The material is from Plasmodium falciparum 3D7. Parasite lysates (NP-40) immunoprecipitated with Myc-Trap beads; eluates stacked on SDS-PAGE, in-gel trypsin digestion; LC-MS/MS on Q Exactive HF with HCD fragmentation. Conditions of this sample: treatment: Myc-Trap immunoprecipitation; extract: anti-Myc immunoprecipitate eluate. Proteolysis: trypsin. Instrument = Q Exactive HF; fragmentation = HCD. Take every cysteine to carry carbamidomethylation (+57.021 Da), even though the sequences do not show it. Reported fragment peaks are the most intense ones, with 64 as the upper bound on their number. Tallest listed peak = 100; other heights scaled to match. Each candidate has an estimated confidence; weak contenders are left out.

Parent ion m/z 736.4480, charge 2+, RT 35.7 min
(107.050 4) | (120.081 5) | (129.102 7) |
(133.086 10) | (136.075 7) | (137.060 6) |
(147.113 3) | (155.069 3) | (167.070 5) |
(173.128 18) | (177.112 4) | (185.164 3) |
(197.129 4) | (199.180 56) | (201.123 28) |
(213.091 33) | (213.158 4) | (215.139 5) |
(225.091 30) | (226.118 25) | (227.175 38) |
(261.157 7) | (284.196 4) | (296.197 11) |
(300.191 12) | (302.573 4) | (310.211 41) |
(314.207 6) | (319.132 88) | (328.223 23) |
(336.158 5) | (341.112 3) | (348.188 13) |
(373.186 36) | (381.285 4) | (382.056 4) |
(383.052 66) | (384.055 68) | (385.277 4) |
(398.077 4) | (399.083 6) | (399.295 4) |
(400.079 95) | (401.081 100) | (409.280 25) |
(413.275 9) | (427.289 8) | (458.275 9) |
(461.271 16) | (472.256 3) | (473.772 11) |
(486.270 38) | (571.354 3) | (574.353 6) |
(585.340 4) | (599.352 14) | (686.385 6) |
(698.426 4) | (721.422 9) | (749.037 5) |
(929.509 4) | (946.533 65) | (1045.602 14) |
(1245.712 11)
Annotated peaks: y1 +K 147.113; y2 +N 261.157; y3 +S 348.188; y4 +I 461.271; y5 +I 574.353; y6 +F 721.422; y8 +PQ 946.533; y8++ 473.772; y9 +V 1045.602; y11 +TV 1245.712; b2 +II 227.175; b3 +T 328.223; b4 +V 427.289; y1-H2O 129.102; y8-NH3 929.509; b3-H2O 310.211; b4-H2O 409.280; a2 199.180; a4 399.295; int. VVP 296.197; int. TVV 300.191; int. ITV 314.207; int. PQF 373.186; int. ITVV 413.275; int. VPQF 472.256; int. PQFI 486.270; int. PQFII 599.352; int. PQFIIS 686.385; imm(F) 120.081
Candidate: IITVVPQFIISNK (0.99)
Formula: C70H118N16O18 | Calculated mass: 1470.8810 Da | Mass error: +0.3 ppm | Taxon: Plasmodium falciparum | Order not shown by the fragments: P6-Q7